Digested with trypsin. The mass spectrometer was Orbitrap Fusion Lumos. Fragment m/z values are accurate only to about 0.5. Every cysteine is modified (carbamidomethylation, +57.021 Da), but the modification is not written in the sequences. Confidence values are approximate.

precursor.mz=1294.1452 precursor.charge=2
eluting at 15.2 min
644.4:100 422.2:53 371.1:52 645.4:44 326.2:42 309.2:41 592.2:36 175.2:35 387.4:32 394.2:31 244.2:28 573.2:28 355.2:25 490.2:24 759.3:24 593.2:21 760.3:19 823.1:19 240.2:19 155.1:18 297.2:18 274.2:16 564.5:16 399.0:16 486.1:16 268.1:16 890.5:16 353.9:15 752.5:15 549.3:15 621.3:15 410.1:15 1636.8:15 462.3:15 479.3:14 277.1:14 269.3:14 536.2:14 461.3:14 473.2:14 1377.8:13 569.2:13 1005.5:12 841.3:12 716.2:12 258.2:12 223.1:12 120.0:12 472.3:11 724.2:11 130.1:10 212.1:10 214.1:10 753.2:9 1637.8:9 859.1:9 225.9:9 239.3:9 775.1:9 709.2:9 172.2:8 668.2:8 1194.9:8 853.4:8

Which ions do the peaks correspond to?
175.2 = y1 +R | 274.2 = y2 +V | 387.4 = y3 +L | 486.1 = y4 +V | 573.2 = y5 +S | 644.4 = y6 +A | 759.3 = y7 +D | 1005.5 = y9 +FV | 1636.8 = y16 | 1194.9 = y24^2 | 297.2 = b4 | 621.3 = b8 | 490.2 = b7-H2O | 172.2 = a3 | 326.2 = a5 | 120.0 = imm F | 645.4 = y6 M+1 | 1637.8 = y16 M+1

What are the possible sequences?
1. AGAPGPGLGLCSSSPTGDFVDASVLVR, confident, 99%

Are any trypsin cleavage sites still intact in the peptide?
No.

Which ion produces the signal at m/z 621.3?
m/z 621.3 represents b8, namely the first 8 residues (AGAPGPGL), charge 1+.

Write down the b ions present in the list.
b4 and b8.